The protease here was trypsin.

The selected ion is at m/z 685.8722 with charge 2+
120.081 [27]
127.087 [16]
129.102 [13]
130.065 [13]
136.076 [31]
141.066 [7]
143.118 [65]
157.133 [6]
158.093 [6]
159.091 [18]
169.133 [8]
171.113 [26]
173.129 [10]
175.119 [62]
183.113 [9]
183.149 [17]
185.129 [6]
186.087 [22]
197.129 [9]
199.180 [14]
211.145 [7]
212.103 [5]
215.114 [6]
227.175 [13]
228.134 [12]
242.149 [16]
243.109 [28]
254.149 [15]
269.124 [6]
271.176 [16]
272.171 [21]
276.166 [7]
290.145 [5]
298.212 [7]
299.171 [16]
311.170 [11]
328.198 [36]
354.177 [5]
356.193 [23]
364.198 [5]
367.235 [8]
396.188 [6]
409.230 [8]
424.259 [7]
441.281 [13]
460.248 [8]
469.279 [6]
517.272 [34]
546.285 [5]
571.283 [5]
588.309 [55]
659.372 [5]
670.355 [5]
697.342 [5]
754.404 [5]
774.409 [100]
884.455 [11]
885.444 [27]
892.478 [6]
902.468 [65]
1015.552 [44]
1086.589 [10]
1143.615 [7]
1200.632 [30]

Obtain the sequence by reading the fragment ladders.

The precursor, m/z 685.8722 with charge state 2+, has neutral mass 1369.730 Da.

The y-ion series, read from the C-terminus, with a start of 19.018 (water plus a proton):
y1 175.119: +156.101 = R
y2 290.145: +115.026 = D
y4 460.248: +170.103 = a gap, perhaps A + V, or G + L/I
y5 517.272: +57.024 = G
y6 588.309: +71.037 = A
y8 774.409: +186.100 = a gap, perhaps S + V
y9 902.468: +128.059 = Q
y10 1015.552: +113.084 = L/I
y11 1086.589: +71.037 = A
y12 1143.615: +57.026 = G
y13 1200.632: +57.017 = G
From the last y ion to the intact peptide (MH+): 170.11 = a gap, perhaps A + V, or G + L/I

For the b series, read from the N-terminus and start from a proton (1.007):
b2 171.113: +170.106 = a gap, perhaps A + V, or G + L/I
b3 228.134: +57.021 = G
b(n) 356.193: +128.059 = a gap, perhaps Q, or A + G
b(n) 469.279: +113.086 = L/I

Together the steps give (170.106 Da)GGALQ(186.100 Da)AG(170.103 Da)DR, with each open stretch written as its mass. I and L are not distinguished.

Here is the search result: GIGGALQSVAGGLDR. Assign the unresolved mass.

Gap 170.106 -> GI (170.106)
Gap 186.100 -> SV (186.100)
Gap 170.103 -> GL (170.106)
Total: 1369.731 Da calculated, 1369.730 Da from the precursor.

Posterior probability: 0.99
Ion assignments: 774.409 = y8, 902.468 = y9, 143.118 = a2, 175.119 = y1, 588.309 = y6, 1015.552 = y10, 328.198 = a5, 517.272 = y5, 1200.632 = y13, 885.444 = y9-17, 171.113 = b2, 356.193 = b5, 186.087 = int GGA, 299.171 = int IGGA, 242.149 = int LQ, 441.281 = a6, 228.134 = b3, 884.455 = y9-18, 1086.589 = y11, 460.248 = y4, 1143.615 = y12, 185.129 = int AL, 469.279 = b6, 157.133 = int AL-28, 158.093 = y1-17, 670.355 = y7-17, 290.145 = y2, 571.283 = y6-17